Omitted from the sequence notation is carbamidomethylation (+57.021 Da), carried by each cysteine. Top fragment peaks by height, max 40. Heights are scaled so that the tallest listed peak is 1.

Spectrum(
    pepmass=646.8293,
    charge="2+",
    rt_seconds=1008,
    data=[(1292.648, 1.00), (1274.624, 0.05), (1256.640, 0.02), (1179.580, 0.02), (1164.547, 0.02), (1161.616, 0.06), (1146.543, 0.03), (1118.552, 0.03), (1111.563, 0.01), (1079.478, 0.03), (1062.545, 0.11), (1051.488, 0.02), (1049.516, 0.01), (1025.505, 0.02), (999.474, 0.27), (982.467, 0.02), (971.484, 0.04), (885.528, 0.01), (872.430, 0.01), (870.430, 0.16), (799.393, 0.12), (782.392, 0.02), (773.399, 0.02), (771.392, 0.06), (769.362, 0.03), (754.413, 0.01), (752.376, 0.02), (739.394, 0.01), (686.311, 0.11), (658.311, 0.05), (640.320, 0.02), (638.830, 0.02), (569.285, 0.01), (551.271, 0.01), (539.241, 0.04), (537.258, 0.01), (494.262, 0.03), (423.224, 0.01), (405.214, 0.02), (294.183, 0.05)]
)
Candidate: KLAHAM(+15.99)MEAFK (0.40); KLAHAMM(+15.99)EAFK (0.30); KLAHAM(+15.99)MAEFK (0.25)
Observed mass: 1291.644 Da
Ion assignments (first sequence): y2 = 294.183 | y4 = 494.262 | b7 = 799.393 | a9 = 971.484 | b9 = 999.474 | a10 = 1118.552 | b10 = 1146.543 | y10 = 1164.547 | p = 1292.648

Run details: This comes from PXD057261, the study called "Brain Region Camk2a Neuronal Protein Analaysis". organism=Mus musculus. Sample details: extract: BONCAT-labelled protein enrichment (DBCO beads). Protein digestion was performed with trypsin. The spectra were recorded on timsTOF Pro.